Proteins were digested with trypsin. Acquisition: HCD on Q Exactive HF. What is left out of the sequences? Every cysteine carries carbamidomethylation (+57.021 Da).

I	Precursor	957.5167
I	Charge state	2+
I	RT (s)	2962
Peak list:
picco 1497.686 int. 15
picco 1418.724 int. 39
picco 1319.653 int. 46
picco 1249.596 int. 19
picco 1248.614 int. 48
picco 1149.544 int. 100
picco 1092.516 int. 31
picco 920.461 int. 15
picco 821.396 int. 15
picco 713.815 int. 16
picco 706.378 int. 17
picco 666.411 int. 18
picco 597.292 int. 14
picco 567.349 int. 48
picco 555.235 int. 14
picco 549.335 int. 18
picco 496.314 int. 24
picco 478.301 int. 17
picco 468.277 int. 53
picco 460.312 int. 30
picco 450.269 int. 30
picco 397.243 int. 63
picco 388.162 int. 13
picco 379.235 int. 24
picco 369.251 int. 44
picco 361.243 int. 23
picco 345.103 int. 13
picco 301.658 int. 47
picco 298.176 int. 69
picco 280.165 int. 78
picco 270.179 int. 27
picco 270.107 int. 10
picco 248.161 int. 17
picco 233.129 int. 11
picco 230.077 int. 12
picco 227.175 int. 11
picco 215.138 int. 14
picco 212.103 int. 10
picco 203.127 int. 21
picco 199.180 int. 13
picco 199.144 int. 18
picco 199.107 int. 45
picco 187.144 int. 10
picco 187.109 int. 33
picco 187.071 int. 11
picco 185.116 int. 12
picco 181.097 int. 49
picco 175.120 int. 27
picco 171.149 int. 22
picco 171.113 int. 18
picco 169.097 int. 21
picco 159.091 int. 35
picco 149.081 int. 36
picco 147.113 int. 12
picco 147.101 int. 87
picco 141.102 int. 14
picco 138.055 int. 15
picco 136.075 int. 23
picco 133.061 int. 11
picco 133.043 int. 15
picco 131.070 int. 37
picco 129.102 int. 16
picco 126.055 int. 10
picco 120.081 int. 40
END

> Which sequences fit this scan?
  VVPTVVAVGGDVDMDVLTK	almost certain, 99%

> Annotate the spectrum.
y1	147.11
y2	248.16
y3	361.24
y4	460.31
y6	706.38
y7	821.40
y8	920.46
y10	1092.52
y11	1149.54
y12	1248.61
y13	1319.65
y14	1418.72
b2	199.14
b4	397.24
b5	496.31
b7	666.41
y1-H2O	129.10
b4-H2O	379.24
b5-H2O	478.30
a2	171.15
a4	369.25
internal GGD	230.08
internal VVA	270.18
internal VPT-H2O	280.17
internal VPT	298.18
internal PTVVA	468.28
internal PTVVAV	567.35

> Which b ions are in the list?
b2, b4, b5 and b7.

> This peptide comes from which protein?
Collagen alpha-2(VI) chain (Col6a2, Q02788), residues 984 to 1002.

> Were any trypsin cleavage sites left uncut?
The peptide contains none.